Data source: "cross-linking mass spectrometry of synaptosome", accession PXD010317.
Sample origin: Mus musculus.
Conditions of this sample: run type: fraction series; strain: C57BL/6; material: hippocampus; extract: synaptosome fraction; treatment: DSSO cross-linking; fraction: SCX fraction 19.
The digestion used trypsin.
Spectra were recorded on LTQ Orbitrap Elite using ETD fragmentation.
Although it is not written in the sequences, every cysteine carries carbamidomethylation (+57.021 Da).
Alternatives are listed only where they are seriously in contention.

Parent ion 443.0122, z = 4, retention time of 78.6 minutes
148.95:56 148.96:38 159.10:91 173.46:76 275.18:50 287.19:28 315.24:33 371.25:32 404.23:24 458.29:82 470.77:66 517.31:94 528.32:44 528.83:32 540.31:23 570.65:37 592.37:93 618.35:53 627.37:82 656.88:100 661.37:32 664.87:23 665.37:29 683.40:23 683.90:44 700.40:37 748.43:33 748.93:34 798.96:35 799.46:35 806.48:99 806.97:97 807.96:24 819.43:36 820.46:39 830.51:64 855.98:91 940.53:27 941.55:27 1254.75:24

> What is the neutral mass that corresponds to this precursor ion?
M = (m/z − 1.00728) × 4 = 1768.020 Da.

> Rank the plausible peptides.
- RTEITIVKPQESVLR | 99%

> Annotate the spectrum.
z1 159.10, c2 275.18, z3 371.25, c3 404.23, z4 458.29, z8++ 470.77, c4 517.31, c9++ 528.32, c10++ 592.37, c5 618.35, z11++ 627.37, c11++ 656.88, z12++ 683.90, c12++ 700.40, z13++ 748.43, z13++ iso1 748.93, z14++ 798.96, c14++ 806.48, c7 830.51, z8 940.53, z8+H 941.55, z11+H 1254.75

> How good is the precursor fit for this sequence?
The calculated m/z comes out at 443.0124, for an error of -0.6 ppm.

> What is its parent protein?
Septin-9 (Septin9, Q80UG5), residues 150 to 164.